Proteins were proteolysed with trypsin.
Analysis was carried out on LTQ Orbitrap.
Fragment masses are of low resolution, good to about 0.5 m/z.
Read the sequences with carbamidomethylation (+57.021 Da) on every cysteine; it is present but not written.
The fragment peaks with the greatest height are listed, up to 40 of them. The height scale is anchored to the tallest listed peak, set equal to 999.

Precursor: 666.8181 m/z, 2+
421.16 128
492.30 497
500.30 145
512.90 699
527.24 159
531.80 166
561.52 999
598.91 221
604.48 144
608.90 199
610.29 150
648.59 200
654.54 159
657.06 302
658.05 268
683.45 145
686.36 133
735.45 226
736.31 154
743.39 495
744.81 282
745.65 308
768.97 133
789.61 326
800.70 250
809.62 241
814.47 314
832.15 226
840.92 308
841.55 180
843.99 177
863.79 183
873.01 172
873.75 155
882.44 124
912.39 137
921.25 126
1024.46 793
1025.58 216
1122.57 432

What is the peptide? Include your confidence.
LPPLAGADAAGGS(ph)R (99%)

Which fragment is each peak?
527.24 = y5, 841.55 = y9, 912.39 = y10 +A, 1122.57 = y12 +PL, 610.29 = y13++ +P, 492.30 = b5, 735.45 = b8 +GAD, 500.30 = y6-H3PO4, 686.36 = y8-H3PO4, 743.39 = y9-H3PO4, 814.47 = y10-H3PO4, 1024.46 = y12-H3PO4, 512.90 = y12-H3PO4++, 421.16 = b4 or y9++

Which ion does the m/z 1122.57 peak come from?
m/z 1122.57 is due to y12, that is, the last 12 residues (PLAGADAAGGSR), charge 1+.

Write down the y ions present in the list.
y5, y9, y10, y12 and y13.

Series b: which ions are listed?
b5 and b8.